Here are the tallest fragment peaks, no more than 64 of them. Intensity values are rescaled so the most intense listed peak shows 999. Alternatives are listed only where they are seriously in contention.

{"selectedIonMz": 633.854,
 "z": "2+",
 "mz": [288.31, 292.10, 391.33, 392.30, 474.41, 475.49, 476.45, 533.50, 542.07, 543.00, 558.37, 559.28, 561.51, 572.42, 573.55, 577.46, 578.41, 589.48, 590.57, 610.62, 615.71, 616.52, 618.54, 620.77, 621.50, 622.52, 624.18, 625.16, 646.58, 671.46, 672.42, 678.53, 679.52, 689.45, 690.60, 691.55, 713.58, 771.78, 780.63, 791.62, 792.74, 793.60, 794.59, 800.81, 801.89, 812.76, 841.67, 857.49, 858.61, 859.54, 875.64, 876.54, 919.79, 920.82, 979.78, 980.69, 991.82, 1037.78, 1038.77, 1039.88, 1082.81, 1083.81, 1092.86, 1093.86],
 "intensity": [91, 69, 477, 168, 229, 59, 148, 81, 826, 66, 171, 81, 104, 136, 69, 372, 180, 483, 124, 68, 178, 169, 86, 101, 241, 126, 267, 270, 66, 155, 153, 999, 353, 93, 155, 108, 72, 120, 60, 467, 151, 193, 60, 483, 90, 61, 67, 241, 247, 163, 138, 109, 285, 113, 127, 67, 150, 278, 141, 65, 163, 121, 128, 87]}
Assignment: ALYQIGFWIR 0.99
Mods: none | Molecular formula: C63H91N15O13 | Calculated monoisotopic mass: 1265.6921 Da | Matched intensity: 53% | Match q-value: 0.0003 | Protein match: Gamma carbonic anhydrase (SELMODRAFT_145865, D8RCC3) | Observed mass: 1265.693 Da
Interpreted peaks:
  678.53 y5
  542.07 y8^2+
  589.48 b5
  791.62 y6
  679.52 y5 isotope
  919.79 y7
  625.16 precursor-18^2+
  621.50 y4
  474.41 y3
  793.60 b7
  1082.81 y8
  792.74 y6 isotope
  476.45 b4
  572.42 b5-17
  1092.86 b9
  979.78 b8
  622.52 y4 isotope
  590.57 b5 isotope
  1083.81 y8 isotope
  920.82 y7 isotope
  561.51 a5
  288.31 y2
  1093.86 b9 isotope
  618.54 a6
  573.55 b5-17 isotope
  980.69 b8 isotope
  646.58 b6
  794.59 b7 isotope
  475.49 y3 isotope

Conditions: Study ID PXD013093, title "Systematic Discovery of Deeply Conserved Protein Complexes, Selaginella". The sample under study is from Selaginella moellendorffii. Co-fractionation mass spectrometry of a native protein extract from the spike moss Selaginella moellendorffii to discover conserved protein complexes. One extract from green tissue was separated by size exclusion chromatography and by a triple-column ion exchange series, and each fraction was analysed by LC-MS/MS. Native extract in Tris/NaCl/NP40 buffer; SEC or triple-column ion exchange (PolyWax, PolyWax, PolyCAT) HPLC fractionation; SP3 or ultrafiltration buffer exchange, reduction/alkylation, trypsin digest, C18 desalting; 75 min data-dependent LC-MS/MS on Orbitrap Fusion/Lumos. Sample details: run type: fraction series; material: green tissue; extract: native protein extract, size exclusion chromatography; fraction: SEC fraction 06. Proteolytic enzyme: trypsin. The mass spectrometer used for acquisition was Orbitrap Fusion Lumos. Expect fragment mass errors of up to 0.5 m/z.